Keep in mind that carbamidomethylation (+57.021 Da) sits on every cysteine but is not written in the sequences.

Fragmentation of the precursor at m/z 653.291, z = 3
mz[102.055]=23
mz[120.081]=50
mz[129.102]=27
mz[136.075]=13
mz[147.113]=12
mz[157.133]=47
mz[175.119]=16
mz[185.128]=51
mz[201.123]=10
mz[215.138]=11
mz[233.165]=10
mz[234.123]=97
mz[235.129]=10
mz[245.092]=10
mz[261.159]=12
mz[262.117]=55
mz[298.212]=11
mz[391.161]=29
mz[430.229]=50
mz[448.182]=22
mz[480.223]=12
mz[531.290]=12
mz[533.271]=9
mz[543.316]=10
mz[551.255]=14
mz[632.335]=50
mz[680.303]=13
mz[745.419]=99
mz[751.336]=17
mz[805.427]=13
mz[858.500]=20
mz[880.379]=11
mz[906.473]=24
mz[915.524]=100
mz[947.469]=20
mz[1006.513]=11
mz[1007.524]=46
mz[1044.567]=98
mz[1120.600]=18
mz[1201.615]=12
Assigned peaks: 175.12 y1 +R | 480.22 y4 +SMS | 551.26 y5 +A | 680.30 y6 +E | 751.34 y7 +A | 880.38 y8 +E | 102.06 immonium E | 120.08 immonium F
Matches: {"AGEMTQAEFLEAEASMSR": 0.90}
Modified residues: none; Formula: C80H128N22O31S2; Calculated monoisotopic mass: 1956.8557 Da; Explained intensity: 13%; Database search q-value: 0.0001
Apparently also in the isolation window: NFEGIITNLER (2+), giving 262.12 b2 | 391.16 b3 | 448.18 b4 | 531.29 y4 | 632.34 y5 | 745.42 y6 | 858.50 y7 | 915.52 y8 | 1044.57 y9

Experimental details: Proteolysis: trypsin. Fragmentation was carried out by HCD, with Orbitrap Exploris 480 as the instrument.